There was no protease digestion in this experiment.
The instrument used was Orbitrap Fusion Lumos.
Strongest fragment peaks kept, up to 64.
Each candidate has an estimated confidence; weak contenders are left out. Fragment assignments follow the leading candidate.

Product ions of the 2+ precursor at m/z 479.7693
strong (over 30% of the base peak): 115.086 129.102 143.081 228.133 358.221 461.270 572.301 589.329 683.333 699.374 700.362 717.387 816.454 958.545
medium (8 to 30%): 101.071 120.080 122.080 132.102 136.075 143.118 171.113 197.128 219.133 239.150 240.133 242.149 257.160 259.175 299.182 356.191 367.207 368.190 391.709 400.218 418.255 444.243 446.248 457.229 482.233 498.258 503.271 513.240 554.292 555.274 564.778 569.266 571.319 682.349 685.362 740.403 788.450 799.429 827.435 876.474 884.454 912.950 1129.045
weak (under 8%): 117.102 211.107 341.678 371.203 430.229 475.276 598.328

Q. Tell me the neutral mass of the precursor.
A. The expression (m/z − 1.00728) × 2 evaluates to 957.524 Da.

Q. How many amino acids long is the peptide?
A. Number of residues: 9.

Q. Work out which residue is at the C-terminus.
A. Leucine or isoleucine (L/I).

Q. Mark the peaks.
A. 132.102 [y1], 219.133 [y2], 461.270 [y4], 589.329 [y5], 717.387 [y6], 816.454 [y7], 143.081 [b2], 242.149 [b3], 740.403 [b7], 827.435 [b8], 571.319 [y5-H2O], 572.301 [y5-NH3], 699.374 [y6-H2O], 700.362 [y6-NH3], 799.429 [y7-NH3], 400.218 [y7-NH3(2+)], 115.086 [a2], 143.118 [AV-CO internal], 171.113 [AV internal], 228.133 [VQ internal], 257.160 [QK internal], 356.191 [VQQ internal], 371.203 [QKN internal], 101.071 [imm. Q]

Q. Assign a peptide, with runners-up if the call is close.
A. AAVQQKNSL
Estimated confidence: almost certain, 99%

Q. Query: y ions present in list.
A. y1, y2, y4, y5, y6 and y7.

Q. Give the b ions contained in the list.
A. b2, b3, b7 and b8.

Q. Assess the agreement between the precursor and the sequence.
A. theoretical_mz=479.7694; error=-0.3 ppm.

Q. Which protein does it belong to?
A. Pannexin-1 (PANX1, Q96RD7, Homo sapiens), residues 86 to 94.